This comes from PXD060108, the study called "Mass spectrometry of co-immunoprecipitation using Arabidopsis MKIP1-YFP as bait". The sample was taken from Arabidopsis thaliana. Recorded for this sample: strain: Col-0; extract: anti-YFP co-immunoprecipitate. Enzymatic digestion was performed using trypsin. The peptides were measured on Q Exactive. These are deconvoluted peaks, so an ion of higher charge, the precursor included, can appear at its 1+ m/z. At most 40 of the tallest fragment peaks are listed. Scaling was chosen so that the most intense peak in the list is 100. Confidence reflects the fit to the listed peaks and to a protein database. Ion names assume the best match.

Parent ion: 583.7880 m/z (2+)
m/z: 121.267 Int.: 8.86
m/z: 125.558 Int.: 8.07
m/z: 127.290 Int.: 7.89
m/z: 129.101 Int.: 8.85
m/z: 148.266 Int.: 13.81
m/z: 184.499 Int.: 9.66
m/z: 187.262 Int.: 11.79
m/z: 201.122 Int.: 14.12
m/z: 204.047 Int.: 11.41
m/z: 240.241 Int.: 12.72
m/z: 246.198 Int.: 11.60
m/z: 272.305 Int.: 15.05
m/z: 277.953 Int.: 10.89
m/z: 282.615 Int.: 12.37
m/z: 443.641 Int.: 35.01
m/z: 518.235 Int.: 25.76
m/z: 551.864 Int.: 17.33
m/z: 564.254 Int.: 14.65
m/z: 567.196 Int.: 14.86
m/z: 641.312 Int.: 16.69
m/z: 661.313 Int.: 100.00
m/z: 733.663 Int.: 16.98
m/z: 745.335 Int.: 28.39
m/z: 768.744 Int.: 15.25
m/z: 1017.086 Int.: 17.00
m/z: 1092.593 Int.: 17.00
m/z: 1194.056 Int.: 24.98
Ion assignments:
* 564.254 = y6
* 661.313 = y7 +P
* 201.122 = b2 +LS
* 129.101 = y1-18
* 745.335 = y8-17
* 518.235 = y11-18(2+)
ID: LSGFTPGESSGK 90%
Mods: none
Formula: C50H79N13O19
Calculated mass: 1165.5615 Da
Precursor error: -0.1 ppm
Backbone bonds with an ion: 3 of 11
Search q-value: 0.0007
Order not fixed by the main ion series: L1-S2, G3-T5, G7-K12